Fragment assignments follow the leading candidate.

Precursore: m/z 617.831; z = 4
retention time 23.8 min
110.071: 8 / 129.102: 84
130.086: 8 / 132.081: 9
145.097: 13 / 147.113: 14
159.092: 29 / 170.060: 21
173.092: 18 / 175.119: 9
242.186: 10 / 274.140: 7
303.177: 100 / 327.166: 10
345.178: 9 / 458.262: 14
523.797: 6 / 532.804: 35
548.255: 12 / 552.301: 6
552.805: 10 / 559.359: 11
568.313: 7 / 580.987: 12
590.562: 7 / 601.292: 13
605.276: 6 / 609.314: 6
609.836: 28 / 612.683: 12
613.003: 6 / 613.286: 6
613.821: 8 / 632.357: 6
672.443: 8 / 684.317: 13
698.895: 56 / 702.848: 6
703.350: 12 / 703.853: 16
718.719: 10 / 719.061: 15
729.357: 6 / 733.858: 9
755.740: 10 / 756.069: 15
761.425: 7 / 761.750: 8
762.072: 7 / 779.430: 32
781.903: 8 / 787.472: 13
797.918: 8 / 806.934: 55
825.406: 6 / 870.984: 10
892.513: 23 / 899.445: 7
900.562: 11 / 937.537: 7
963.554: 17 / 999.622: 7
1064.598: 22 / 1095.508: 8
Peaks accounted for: imm(H) 110.071 | y1-H2O 129.102 | y1-NH3 130.086 | y1 147.113 | imm(W) 159.092 | y5 559.359 | b10^2 613.286 | y6 672.443 | y19^3 718.719 | y7 787.472 | y8 900.562 | y9 999.622
Hits:
  WQGDNPRHPHMIVLDLGKVQK	probable
Mods: none
Molecular formula: C110H174N34O29S
Calculated mass: 2467.2907 Da
Matched intensity: 21%
Bond coverage: 8 of 20
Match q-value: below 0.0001

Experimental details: The sample was taken from Akkermansia muciniphila ATCC BAA-835. The sample: strain: MucT (ATCC BAA-835); material: cells; medium: basal medium; treatment: vehicle control; time: 12 h. Digestion enzyme: trypsin. Data were collected with HCD fragmentation on Orbitrap Exploris 480.